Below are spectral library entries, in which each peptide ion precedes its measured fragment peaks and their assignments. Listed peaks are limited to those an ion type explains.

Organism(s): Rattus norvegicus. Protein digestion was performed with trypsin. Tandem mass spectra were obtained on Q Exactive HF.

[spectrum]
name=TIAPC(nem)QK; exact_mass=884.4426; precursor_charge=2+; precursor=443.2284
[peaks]
70.066=12 (imm P)
74.061=10 (a1)
84.045=7 (imm Q-NH3)
84.081=15 (imm K-NH3)
86.097=47 (imm L/I)
101.071=13 (imm Q)
129.102=29 (y1-H2O)
130.086=6 (y1-NH3)
141.102=6 (AP-CO internal)
147.112=14 (y1)
169.097=4 (AP internal)
187.144=100 (a2)
197.128=5 (b2-H2O)
215.138=25 (b2)
257.160=5 (y2-H2O)
258.144=8 (y2-NH3)
275.171=8 (y2)
300.644=4 (y4^2)
326.116=3 (PC(nem) internal)
397.154=3 (APC(nem) internal)
454.176=4 (PC(nem)Q internal)
503.227=6 (y3)
600.280=14 (y4)
671.315=16 (y5)
Est. probability: 99%

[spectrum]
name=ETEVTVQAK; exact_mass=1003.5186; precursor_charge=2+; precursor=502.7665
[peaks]
72.081=36 (imm V)
74.061=10 (imm T)
84.045=11 (imm E-H2O)
84.081=44 (imm K-NH3)
101.071=11 (imm Q)
102.055=39 (a1)
129.102=100 (y1-H2O)
130.086=14 (y1-NH3)
147.113=44 (y1)
201.123=14 (y2-NH3)
203.103=11 (a2)
213.087=15 (b2-H2O)
218.149=21 (y2)
231.098=6 (b2)
328.198=10 (y3-H2O)
329.181=16 (y3-NH3)
342.129=11 (b3-H2O)
346.209=14 (y3)
445.276=10 (y4)
546.323=30 (y5)
645.397=15 (y6)
774.435=7 (y7)
Est. probability: 99%

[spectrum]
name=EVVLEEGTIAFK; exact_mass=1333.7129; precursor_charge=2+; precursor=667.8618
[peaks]
102.055=9 (a1)
120.081=35 (imm F)
129.102=21 (y1-H2O)
130.086=6 (y1-NH3)
147.113=14 (y1)
185.165=22 (VL-CO internal)
201.123=100 (a2)
211.108=16 (b2-H2O)
213.159=14 (VL internal)
215.139=10 (TI internal)
229.118=82 (b2)
243.134=17 (LE internal)
294.181=18 (y2)
310.175=20 (b3-H2O)
328.186=28 (b3)
342.199=6 (VLE internal)
365.218=24 (y3)
423.258=4 (b4-H2O)
478.303=9 (y4)
636.371=23 (y6)
747.402=7 (y7-H2O)
765.410=30 (y7)
876.441=11 (y8-H2O)
894.454=51 (y8)
1007.538=37 (y9)
1106.604=23 (y10)
Est. probability: 99%

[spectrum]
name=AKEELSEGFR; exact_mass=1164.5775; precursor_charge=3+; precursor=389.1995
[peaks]
84.045=13 (imm E-H2O)
84.081=27 (imm K-NH3)
86.097=100 (imm L/I)
102.055=21 (imm E)
112.087=6 (imm R-NH3)
120.081=13 (imm F)
158.092=11 (y1-NH3)
159.076=6 (EG-CO internal)
175.119=63 (y1)
177.101=6 (GF-CO internal)
187.071=4 (EG internal)
189.086=5 (SE-CO internal)
199.071=5 (SE-H2O internal)
200.139=9 (b2)
205.097=3 (GF internal)
217.082=5 (SE internal)
259.092=5 (EE internal)
311.171=3 (b3-H2O)
322.186=6 (y2)
329.181=4 (b3)
362.183=4 (y3-NH3)
379.208=48 (y3)
440.211=4 (b4-H2O)
458.225=10 (b4)
490.238=9 (y4-H2O)
508.251=23 (y4)
577.274=6 (y5-H2O)
595.281=19 (y5)
Est. probability: 99%